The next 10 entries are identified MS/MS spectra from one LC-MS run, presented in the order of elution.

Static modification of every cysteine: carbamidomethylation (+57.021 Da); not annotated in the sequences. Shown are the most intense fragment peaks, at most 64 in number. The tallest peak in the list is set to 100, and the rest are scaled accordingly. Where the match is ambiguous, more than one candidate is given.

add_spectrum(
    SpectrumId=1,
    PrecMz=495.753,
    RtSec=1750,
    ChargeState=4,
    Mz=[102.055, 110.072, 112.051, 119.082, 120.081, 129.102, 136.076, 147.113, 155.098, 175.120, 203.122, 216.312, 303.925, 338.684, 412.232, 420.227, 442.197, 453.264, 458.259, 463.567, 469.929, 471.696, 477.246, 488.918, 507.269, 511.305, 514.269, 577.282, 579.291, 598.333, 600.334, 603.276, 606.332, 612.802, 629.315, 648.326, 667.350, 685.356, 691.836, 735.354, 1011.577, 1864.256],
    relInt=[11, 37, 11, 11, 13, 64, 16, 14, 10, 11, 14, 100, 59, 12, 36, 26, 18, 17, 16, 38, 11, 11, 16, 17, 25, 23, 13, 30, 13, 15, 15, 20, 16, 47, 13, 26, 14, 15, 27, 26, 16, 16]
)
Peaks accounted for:
147.113 → y_1 +K
477.246 → y_8++
577.282 → y_10++ +AE
612.802 → y_11++ +A
648.326 → y_12++ +A
691.836 → y_13++ +S
735.354 → y_14++ +S
412.232 → b_4
511.305 → b_5 +V
598.333 → b_6 +S
685.356 → b_7 +S
514.269 → b_11++
129.102 → y_1-H2O
667.350 → b_7-H2O
102.055 → immonium E
110.072 → immonium H
Putative IDs:
1. RPASVSSAAAEHEAREPSK (fairly high, 90%)
Chemical formula: C81H134N28O30 | Protein: Interferon regulatory factor 2-binding protein 2 (Irf2bp2, E9Q1P8) | Organism: Mus musculus

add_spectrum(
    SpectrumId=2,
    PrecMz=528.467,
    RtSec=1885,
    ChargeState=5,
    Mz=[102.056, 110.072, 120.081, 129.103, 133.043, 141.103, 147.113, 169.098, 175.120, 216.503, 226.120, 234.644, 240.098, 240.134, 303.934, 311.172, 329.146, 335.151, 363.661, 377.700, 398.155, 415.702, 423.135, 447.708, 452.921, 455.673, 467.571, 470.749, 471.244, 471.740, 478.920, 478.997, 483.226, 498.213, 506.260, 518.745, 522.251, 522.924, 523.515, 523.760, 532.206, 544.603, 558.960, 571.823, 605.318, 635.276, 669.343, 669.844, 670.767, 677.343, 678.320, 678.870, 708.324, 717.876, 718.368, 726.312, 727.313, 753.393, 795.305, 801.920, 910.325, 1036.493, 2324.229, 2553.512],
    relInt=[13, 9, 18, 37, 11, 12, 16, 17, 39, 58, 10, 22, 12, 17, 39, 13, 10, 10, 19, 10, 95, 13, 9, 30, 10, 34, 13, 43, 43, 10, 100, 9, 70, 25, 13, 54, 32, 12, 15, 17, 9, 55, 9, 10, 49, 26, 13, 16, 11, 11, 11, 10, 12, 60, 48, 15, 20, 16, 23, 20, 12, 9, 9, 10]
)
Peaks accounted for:
175.120 → y_1 +R
335.151 → y_2 +C
605.318 → y_10++
669.343 → y_11++ +Q
717.876 → y_12++ +P
478.920 → y_12+++
753.393 → y_13++ +A
801.920 → y_14++ +P
726.312 → b_6
363.661 → b_6++
447.708 → b_8++ +PA
483.226 → b_9++ +A
1036.493 → b_10 +A
518.745 → b_10++
240.134 → internal PAA
311.172 → internal PAAA
102.056 → immonium E
110.072 → immonium H
133.043 → immonium C(cam)
669.844 → y_11++ isotope
Putative IDs:
1. HRDDTTPAAAPAPQGLEHGKRPCR (fairly high, 90%)
Chemical formula: C109H176N40O35S | Protein: FAD-linked sulfhydryl oxidase ALR (Gfer, P56213) | Organism: Mus musculus
Probable second peptide in the scan: FDCHYCR, charge 2, m/z 529.20; its peaks: b_3 423.135, y_3 498.213, y_4 635.276, y_5 795.305

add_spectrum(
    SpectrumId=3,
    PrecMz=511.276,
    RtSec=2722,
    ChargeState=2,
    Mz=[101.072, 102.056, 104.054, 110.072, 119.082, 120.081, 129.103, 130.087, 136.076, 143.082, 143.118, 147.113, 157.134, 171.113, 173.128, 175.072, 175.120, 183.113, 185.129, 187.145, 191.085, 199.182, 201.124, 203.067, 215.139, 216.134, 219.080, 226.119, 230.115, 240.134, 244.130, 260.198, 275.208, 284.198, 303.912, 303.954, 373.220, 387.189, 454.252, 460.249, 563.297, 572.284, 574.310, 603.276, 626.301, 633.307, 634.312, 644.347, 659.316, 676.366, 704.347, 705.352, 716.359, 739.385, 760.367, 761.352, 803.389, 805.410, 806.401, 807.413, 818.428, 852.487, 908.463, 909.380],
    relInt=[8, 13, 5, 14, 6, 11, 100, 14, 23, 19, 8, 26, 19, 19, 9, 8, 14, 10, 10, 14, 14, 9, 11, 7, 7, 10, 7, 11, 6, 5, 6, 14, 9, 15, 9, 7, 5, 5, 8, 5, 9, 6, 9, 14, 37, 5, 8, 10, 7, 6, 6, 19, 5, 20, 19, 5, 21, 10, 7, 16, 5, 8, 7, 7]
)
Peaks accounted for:
175.120 → y_1 +R
644.347 → y_5
807.413 → y_6 +Y
908.463 → y_7 +T
215.139 → b_2 +LT
603.276 → b_5-NH3
716.359 → b_6-NH3
187.145 → a_2
101.072 → immonium Q
136.076 → immonium Y
Putative IDs:
1. LTYNQLNR (fairly high, 85%)
Chemical formula: C44H72N14O14 | Protein: Na(+)/H(+) exchange regulatory cofactor NHE-RF4 (Nherf4, Q99MJ6) | Organism: Mus musculus

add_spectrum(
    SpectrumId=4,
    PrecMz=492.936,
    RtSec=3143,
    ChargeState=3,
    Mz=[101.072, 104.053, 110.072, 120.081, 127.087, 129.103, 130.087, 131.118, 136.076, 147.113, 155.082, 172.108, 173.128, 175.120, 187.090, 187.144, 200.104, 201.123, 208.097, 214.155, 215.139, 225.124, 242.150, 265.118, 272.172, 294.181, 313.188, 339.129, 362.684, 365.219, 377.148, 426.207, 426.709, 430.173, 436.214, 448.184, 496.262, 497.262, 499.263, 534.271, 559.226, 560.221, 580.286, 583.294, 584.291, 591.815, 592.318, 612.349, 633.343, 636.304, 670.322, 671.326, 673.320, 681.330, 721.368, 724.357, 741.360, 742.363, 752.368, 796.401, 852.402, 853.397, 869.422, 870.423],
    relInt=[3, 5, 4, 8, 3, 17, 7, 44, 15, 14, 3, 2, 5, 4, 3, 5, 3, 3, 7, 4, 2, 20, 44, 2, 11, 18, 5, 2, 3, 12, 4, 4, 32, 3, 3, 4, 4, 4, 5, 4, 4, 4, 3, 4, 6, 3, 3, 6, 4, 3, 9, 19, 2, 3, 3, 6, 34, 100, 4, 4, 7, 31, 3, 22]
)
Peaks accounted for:
175.120 → y_1 +R
580.286 → y_5
681.330 → y_6 +T
752.368 → y_7 +A
499.263 → b_4
612.349 → b_5 +L
101.072 → immonium Q
136.076 → immonium Y
Putative IDs:
1. RVNELIATGQYGR (fairly high, 90%)
Chemical formula: C63H105N21O20 | Protein: Large ribosomal subunit protein bL21m (Mrpl21, Q9D1N9) | Organism: Mus musculus
Probable second peptide in the scan: IQASSMAFK, charge 2, m/z 491.76; its peaks: y_1 147.113, b_2 242.150, y_2 294.181, b_3 313.188, y_3 365.219, y_4 496.262, y_5 583.294, y_6 670.322, y_7 741.360, y_8 869.422

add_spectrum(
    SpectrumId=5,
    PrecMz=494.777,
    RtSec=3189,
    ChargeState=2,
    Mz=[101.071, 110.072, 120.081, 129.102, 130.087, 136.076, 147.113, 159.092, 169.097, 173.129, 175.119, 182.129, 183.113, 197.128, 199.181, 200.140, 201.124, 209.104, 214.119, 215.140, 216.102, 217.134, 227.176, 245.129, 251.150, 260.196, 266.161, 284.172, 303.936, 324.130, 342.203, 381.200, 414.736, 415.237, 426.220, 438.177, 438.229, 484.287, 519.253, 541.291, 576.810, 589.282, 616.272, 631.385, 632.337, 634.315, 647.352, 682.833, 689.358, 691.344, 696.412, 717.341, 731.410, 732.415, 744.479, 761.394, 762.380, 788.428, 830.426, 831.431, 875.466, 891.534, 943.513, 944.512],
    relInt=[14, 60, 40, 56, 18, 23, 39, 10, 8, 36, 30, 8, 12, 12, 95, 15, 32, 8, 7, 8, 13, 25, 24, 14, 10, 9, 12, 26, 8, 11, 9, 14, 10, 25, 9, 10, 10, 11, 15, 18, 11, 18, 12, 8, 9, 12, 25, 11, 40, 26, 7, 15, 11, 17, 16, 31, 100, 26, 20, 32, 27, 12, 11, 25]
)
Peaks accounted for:
147.113 → y_1 +K
284.172 → y_2 +H
484.287 → y_4 +SL
647.352 → y_5 +Y
762.380 → y_6 +D
875.466 → y_7 +L
227.176 → b_2 +LL
342.203 → b_3 +D
129.102 → y_1-H2O
130.087 → y_1-NH3
266.161 → y_2-H2O
199.181 → a_2
110.072 → immonium H
136.076 → immonium Y
Putative IDs:
1. LLDYSLHK (high, 99%)
Chemical formula: C46H73N11O13 | Protein: Protein canopy homolog 3 (Cnpy3, Q9DAU1) | Organism: Mus musculus

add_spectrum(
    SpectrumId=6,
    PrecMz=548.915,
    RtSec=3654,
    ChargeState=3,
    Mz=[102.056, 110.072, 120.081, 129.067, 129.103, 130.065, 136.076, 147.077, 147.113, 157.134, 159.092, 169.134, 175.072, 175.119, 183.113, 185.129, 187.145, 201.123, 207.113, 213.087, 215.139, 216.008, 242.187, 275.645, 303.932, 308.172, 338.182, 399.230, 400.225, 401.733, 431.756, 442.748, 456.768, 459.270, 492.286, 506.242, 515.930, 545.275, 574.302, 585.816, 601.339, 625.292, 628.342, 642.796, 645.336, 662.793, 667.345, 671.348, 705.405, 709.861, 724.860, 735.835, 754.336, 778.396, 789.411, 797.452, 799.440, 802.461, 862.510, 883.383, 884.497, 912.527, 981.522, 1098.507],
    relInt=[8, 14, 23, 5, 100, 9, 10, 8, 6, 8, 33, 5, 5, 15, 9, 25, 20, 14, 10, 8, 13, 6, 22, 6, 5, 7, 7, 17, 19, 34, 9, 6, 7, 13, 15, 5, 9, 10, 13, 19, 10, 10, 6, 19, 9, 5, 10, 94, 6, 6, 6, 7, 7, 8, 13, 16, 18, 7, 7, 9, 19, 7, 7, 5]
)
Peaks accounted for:
175.119 → y_1 +R
338.182 → y_2 +Y
625.292 → y_5 +GET
754.336 → y_6 +E
883.383 → y_7 +E
506.242 → y_8++ +K
1098.507 → y_9 +S
642.796 → y_10++ +W
735.835 → y_11++ +W
175.072 → b_2 +SS
147.077 → a_2
102.056 → immonium E
136.076 → immonium Y
159.092 → immonium W
Putative IDs:
1. SSWWSKEEGETYR (high, 99%)
Chemical formula: C73H101N19O25 | Protein: von Willebrand factor A domain-containing protein 8 (Vwa8, Q8CC88) | Organism: Mus musculus

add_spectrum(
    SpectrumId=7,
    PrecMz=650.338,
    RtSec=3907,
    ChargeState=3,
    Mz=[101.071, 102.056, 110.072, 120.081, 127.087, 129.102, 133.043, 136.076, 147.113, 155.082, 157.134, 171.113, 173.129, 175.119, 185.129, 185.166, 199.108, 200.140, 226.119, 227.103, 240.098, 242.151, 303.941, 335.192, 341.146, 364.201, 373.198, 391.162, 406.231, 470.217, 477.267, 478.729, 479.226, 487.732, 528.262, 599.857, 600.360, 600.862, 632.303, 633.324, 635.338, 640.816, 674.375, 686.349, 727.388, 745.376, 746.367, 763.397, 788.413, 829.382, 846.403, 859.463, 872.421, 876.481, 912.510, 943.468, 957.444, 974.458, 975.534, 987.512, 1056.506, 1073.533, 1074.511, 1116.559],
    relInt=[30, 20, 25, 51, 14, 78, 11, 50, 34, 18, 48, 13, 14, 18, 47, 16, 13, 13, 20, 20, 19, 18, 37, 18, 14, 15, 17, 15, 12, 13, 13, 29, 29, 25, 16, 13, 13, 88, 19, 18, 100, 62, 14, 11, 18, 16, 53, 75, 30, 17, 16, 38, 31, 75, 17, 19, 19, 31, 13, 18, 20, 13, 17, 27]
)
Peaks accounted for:
147.113 → y_1 +K
335.192 → y_3 +ST
406.231 → y_4 +A
477.267 → y_5 +A
635.338 → y_7 +GT
763.397 → y_8 +Q
876.481 → y_9 +L
975.534 → y_10 +V
846.403 → b_7
974.458 → b_8 +Q
487.732 → b_8++
1073.533 → b_9 +V
686.349 → b_12++ +LQG
129.102 → y_1-H2O
745.376 → y_8-H2O
746.367 → y_8-NH3
373.198 → y_8-H2O++
859.463 → y_9-NH3
829.382 → b_7-NH3
957.444 → b_8-NH3
478.729 → b_8-H2O++
479.226 → b_8-NH3++
1056.506 → b_9-NH3
528.262 → b_9-H2O++
101.071 → a_1
199.108 → internal PE-CO
227.103 → internal PE
242.151 → internal LQ
391.162 → internal FDQ
102.056 → immonium E
120.081 → immonium F
Putative IDs:
1. QTKPEFDQVLQGTAASTK (high, 99%)
Chemical formula: C84H137N23O30
Probable second peptide in the scan: ALEQANGELEVK, charge 2, m/z 650.84; its peaks: b_2 185.129, y_6 674.375, y_7 788.413, y_9 987.512, y_10 1116.559

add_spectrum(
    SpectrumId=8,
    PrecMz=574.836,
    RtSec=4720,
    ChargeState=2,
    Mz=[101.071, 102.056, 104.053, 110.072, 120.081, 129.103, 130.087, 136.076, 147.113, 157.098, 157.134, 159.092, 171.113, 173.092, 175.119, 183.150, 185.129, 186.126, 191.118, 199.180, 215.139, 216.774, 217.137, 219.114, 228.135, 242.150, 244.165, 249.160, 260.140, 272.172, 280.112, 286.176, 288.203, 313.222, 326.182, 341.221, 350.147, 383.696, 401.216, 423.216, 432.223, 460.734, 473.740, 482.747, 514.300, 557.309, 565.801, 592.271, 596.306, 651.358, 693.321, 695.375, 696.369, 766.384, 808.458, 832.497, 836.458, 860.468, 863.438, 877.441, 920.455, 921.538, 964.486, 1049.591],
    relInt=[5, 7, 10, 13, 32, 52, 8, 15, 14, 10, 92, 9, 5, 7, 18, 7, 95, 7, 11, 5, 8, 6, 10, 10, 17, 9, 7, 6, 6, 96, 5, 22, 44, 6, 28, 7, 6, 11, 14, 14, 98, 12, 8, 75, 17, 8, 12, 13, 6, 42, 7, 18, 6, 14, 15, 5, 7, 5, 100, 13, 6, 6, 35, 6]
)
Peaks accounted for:
147.113 → y_1 +K
596.306 → y_5
695.375 → y_6 +V
808.458 → y_7 +L
921.538 → y_8 +L
157.098 → b_2 +VG
228.135 → b_3 +A
341.221 → b_4 +L
130.087 → y_1-NH3
129.103 → a_2
313.222 → a_4
101.071 → immonium Q
120.081 → immonium F
Putative IDs:
1. VGALLVQSFSK (fairly high, 90%)
Chemical formula: C53H89N13O15 | Protein: Rho guanine nucleotide exchange factor 17 (Arhgef17, Q80U35) | Organism: Mus musculus

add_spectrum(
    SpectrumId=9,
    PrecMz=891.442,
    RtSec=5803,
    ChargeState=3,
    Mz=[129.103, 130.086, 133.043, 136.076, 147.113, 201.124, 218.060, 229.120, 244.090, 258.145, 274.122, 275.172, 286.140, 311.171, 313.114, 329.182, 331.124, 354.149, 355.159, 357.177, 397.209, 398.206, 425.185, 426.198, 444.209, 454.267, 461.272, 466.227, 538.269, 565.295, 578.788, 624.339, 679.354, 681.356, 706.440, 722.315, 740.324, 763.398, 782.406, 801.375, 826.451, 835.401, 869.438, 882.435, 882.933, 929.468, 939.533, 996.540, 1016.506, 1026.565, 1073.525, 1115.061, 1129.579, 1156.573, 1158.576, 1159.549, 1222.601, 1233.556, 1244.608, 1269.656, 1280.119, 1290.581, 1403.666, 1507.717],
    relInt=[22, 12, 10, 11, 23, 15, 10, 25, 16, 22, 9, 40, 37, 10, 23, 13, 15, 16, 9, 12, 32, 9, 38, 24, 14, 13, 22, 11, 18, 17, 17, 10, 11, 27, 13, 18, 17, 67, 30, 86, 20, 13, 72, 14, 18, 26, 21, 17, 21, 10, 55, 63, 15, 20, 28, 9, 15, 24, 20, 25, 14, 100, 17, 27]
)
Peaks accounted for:
147.113 → y_1 +K
461.272 → y_5
624.339 → y_6 +Y
681.356 → y_7 +G
782.406 → y_8 +T
869.438 → y_9 +S
1016.506 → y_10 +F
1073.525 → y_11 +G
1233.556 → y_12 +C
1290.581 → y_13 +G
1403.666 → y_14 +I
1115.061 → y_21++
1158.576 → y_22++ +S
1222.601 → y_24++ +GA
1280.119 → y_25++ +D
229.120 → b_2 +ID
286.140 → b_3 +G
357.177 → b_4 +A
444.209 → b_5 +S
996.540 → b_10
1156.573 → b_11 +C
578.788 → b_11++
1269.656 → b_12 +L
129.103 → y_1-H2O
130.086 → y_1-NH3
426.198 → b_5-H2O
201.124 → a_2
258.145 → a_3
329.182 → a_4
218.060 → internal GC
274.122 → internal CL
331.124 → internal DGAS
454.267 → internal PLDK
133.043 → immonium C(cam)
136.076 → immonium Y
Putative IDs:
1. IDGASPLDKVCLIGCGFSTGYGSAVK (high, 99%)
Chemical formula: C116H186N30O38S2 | Protein: Alcohol dehydrogenase 1 (Adh1, P00329) | Organism: Mus musculus

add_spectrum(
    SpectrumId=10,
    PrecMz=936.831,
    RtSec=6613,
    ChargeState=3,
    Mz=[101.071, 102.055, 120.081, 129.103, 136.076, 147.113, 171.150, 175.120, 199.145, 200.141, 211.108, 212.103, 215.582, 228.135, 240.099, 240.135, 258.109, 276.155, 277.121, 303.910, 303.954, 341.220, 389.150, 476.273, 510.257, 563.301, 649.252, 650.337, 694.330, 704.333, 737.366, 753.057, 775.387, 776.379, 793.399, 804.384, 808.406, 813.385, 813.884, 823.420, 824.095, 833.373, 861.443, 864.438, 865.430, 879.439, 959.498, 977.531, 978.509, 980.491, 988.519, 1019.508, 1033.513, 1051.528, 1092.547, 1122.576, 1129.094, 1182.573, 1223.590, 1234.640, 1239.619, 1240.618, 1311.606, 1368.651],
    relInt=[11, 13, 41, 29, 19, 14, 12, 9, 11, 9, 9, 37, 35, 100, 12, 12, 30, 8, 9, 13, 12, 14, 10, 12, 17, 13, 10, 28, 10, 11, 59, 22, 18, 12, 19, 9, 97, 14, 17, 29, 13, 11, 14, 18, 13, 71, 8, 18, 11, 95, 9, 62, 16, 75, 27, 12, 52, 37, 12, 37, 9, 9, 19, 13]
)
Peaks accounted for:
175.120 → y_1 +R
808.406 → y_6
1019.508 → y_8 +PN
510.257 → y_8++
1129.094 → y_20++
1234.640 → y_22++ +PN
823.420 → y_22+++
228.135 → b_2 +LN
341.220 → b_3 +I
211.108 → b_2-NH3
200.141 → a_2
101.071 → immonium Q
102.055 → immonium E
120.081 → immonium F
136.076 → immonium Y
Putative IDs:
1. LNIPNPGQTSVVVEDLLPNHSYVFR (fairly high, 90%)
Chemical formula: C127H198N34O38 | Protein: Integrin beta-4 (Itgb4, A2A863) | Organism: Mus musculus
Probable second peptide in the scan: EKLCYVALDFEQEMATAASSSSLEK, charge 3, m/z 936.44; its peaks: y_1 147.113, y_2 276.155, y_4 476.273, y_5 563.301, y_6 650.337, b_5 694.330, y_7 737.366, b_6 793.399, y_9 879.439, y_10 980.491, y_11 1051.528, b_9 1092.547, y_12 1182.573, b_10 1239.619, y_13 1311.606, b_11 1368.651

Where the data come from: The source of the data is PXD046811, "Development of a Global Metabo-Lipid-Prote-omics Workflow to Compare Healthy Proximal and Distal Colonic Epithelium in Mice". Taxon: Mus musculus. The sample: genotype: wild type; health: healthy. Peptides were generated by digestion with trypsin. Instrument: Q Exactive HF-X (fragmentation by HCD).